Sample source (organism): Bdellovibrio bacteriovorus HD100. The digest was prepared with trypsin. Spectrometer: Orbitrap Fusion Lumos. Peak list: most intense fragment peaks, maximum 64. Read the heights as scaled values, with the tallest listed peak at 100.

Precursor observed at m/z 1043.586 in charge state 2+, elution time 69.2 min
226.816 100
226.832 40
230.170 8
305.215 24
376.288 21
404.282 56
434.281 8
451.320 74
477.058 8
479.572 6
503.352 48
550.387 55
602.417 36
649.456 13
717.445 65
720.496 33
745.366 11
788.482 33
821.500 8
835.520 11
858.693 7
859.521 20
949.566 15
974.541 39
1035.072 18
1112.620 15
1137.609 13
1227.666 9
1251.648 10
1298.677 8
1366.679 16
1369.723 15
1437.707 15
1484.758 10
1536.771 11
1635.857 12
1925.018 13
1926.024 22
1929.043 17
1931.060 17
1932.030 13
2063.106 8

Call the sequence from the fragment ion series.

Converting the precursor at m/z 1043.586 (2+) to neutral mass gives 2085.157 Da.

The y series goes from the C-terminus, and its starting value is water plus a proton (19.018):
y1 451.320: +432.302 = K(+304.21)
y2 550.387: +99.067 = V
y3 649.456: +99.069 = V
y4 720.496: +71.040 = A
y5 835.520: +115.024 = D
y6 949.566: +114.046 = N
y7 1112.620: +163.054 = Y
y8 1227.666: +115.046 = D
y10 1369.723: +142.057 = tentatively A + A
y11 1484.758: +115.035 = D
How far from the last y ion to MH+? 601.41 = a gap that this step does not resolve

b fragments, read from the N-terminus, starting with one proton (1.007):
b1 404.282: +403.275 = V with the terminal +304.21
b2 503.352: +99.070 = V
b3 602.417: +99.065 = V
b4 717.445: +115.028 = D
b5 788.482: +71.037 = A
b6 859.521: +71.039 = A
b7 974.541: +115.020 = D
b8 1137.609: +163.068 = Y
b9 1251.648: +114.039 = N
b10 1366.679: +115.031 = D
b11 1437.707: +71.028 = A
b12 1536.771: +99.064 = V
b13 1635.857: +99.086 = V
Taking water and the last b ion from MH+ leaves 432.30 = K(+304.21)

Peptide match [TMTpro]-VVVDAADYNDAVVK[TMTpro]; calc. mass 2085.160 Da.

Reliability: 99%
Fragment ions: 451.320 -> y1; 550.387 -> y2; 649.456 -> y3; 720.496 -> y4; 835.520 -> y5; 949.566 -> y6; 1112.620 -> y7; 1227.666 -> y8; 1298.677 -> y9; 1369.723 -> y10; 1484.758 -> y11; 404.282 -> b1; 503.352 -> b2; 602.417 -> b3; 717.445 -> b4; 788.482 -> b5; 859.521 -> b6; 974.541 -> b7; 1137.609 -> b8; 1251.648 -> b9; 1366.679 -> b10; 1437.707 -> b11; 1536.771 -> b12; 1635.857 -> b13; 376.288 -> a1; 1035.072 -> precursor-NH3++; 305.215 -> whole tag